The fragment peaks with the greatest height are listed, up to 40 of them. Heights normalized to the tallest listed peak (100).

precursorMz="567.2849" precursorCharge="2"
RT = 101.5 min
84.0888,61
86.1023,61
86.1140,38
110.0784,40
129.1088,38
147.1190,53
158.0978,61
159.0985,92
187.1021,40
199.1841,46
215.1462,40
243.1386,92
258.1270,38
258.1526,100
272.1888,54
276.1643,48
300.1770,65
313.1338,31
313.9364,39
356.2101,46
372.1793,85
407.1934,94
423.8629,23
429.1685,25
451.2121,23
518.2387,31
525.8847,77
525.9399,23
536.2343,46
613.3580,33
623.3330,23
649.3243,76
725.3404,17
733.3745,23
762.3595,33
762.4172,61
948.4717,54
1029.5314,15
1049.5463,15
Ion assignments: 276.16 = y(2), 407.19 = y(3), 536.23 = y(4), 649.32 = y(5), 762.42 = y(6), 948.47 = y(7), 372.18 = b(3), 258.15 = y(2)-18, 518.24 = y(4)-18, 158.10 = a(2)
Putative IDs:
* NAWLLEMEK | 0.65
* NAWILEMEK | 0.35

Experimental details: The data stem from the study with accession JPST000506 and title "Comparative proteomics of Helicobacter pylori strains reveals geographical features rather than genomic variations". Conditions of this sample: organism: Helicobacter pylori. Proteolysis: trypsin.